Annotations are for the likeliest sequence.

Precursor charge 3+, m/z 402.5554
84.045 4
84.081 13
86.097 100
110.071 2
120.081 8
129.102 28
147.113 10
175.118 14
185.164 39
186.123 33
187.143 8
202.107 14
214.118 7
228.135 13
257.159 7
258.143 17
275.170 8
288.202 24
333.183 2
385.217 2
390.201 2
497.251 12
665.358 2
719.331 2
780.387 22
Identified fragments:
y1: 147.11
y2: 275.17
y3: 390.20
y5: 665.36
y5++: 333.18
y6: 780.39
y8++: 497.25
y1-H2O: 129.10
y2-H2O: 257.16
y2-NH3: 258.14
a2: 185.16
int(NV-CO): 186.12
int(NV): 214.12
int(IN): 228.14
immonium Q-NH3: 84.05
immonium K-NH3: 84.08
immonium L/I: 86.10
immonium F: 120.08
Best hit: VINVDFKDQK (confidence 85%); or VLNVDFKDQK (confidence 15%)
Precursor mass error: -0.7 ppm
Matched intensity: 83%
Protein match: UPF0246 protein PP_1289 (PP_1289, Q88NC3)
Species: Pseudomonas putida
Precursor neutral mass: 1204.644 Da

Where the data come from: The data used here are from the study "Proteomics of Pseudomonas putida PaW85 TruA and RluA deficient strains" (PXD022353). Source organism: Pseudomonas putida KT2440. Cells grown in M9 glucose + casamino acids to mid-log (OD580 ~1.0); whole-cell proteome trypsin digested; label-free LC-MS/MS on Agilent 1200 nanoLC with LTQ Orbitrap XL; MaxQuant/Perseus quantification. Sample details: strain: PaW85 (KT2440 isogenic); material: whole cells; genotype: rluA deletion; medium: M9 glucose + casamino acids; time: mid-log phase. Enzyme: trypsin. The experiment used LTQ Orbitrap XL as its mass spectrometer.